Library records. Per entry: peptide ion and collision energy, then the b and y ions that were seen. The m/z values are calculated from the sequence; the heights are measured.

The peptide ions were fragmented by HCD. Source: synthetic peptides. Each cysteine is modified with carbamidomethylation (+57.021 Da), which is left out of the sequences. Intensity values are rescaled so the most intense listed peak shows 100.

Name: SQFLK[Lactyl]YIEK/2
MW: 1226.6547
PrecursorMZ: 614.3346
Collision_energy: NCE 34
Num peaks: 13
147.113 19 y1
216.098 100 b2
276.155 16 y2
363.166 21 b3
389.239 21 y3
433.255 3 y6++
476.250 2 b4
506.789 2 y7++
552.303 45 y4
676.366 2 b5
752.419 58 y5
865.503 44 y6
1012.571 79 y7

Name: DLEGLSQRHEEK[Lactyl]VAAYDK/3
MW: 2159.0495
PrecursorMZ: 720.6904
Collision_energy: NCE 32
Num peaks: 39
147.113 46 y1
229.118 100 b2
262.140 38 y2
358.161 14 b3
415.182 24 b4
425.203 30 y3
433.735 1 y7++
450.233 1 b8++
496.240 24 y4
518.762 3 b9++
528.266 6 b5
567.277 32 y5
583.283 12 b10++
615.298 1 b6
631.307 3 y10++
647.805 11 b11++
666.346 13 y6
709.357 13 y11++
747.863 25 b12++
773.386 9 y12++
797.397 18 b13++
816.902 60 y13++
832.916 18 b14++
866.462 12 y7
868.434 19 b15++
873.444 18 y14++
899.458 3 b8
901.955 88 y15++
949.966 2 b16++
966.477 70 y16++
995.504 9 y8
1007.479 8 b17++
1036.517 4 b9
1124.547 6 y9
1165.560 1 b10
1261.606 3 y10
1294.602 1 b11
1494.718 1 b12
1593.787 1 b13

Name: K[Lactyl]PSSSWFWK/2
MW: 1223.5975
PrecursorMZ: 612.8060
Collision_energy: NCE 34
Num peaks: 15
147.113 31 y1
298.176 25 b2
333.192 35 y2
373.179 2 b6++
385.208 14 b3
480.261 27 y3
512.748 26 y8++
559.272 4 b5
666.340 9 y4
745.352 6 b6
753.372 12 y5
840.404 23 y6
892.420 6 b7
927.436 60 y7
1024.489 100 y8

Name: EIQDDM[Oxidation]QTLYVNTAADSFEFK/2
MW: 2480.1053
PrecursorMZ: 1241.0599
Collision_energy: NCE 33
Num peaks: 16
147.113 19 y1
294.181 57 y2
423.224 24 y3
570.292 26 y4
601.246 11 b5
657.324 63 y5
772.351 37 y6
843.388 48 y7
914.425 41 y8
977.388 16 b8
1015.473 47 y9
1129.516 81 y10
1228.584 70 y11
1391.648 100 y12
1504.732 33 y13
1605.780 31 y14

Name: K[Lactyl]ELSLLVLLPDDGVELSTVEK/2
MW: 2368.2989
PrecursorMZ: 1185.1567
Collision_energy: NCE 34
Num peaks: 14
147.113 18 y1
330.166 42 b2
443.250 47 b3
476.271 10 y4
563.304 15 y5
643.366 13 b5
676.388 16 y6
756.450 11 b6
805.430 12 y7
961.520 24 y9
1288.627 100 y12
1401.711 27 y13
1514.795 20 y14
1613.863 13 y15

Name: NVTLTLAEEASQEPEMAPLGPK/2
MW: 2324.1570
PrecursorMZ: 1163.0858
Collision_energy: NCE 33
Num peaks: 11
147.113 20 y1
214.119 34 b2
301.187 22 y3
511.324 100 y5
529.298 19 b5
582.361 32 y6
939.497 84 y9
1068.539 28 y10
1283.630 22 y12
1354.667 30 y13
1483.710 21 y14

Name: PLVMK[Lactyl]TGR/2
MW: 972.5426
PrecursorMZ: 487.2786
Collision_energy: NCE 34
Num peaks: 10
175.119 21 y1
211.144 47 b2
232.140 5 y2
310.213 10 b3
332.676 2 y5++
333.188 8 y3
533.304 19 y4
664.345 57 y5
763.413 100 y6
876.497 48 y7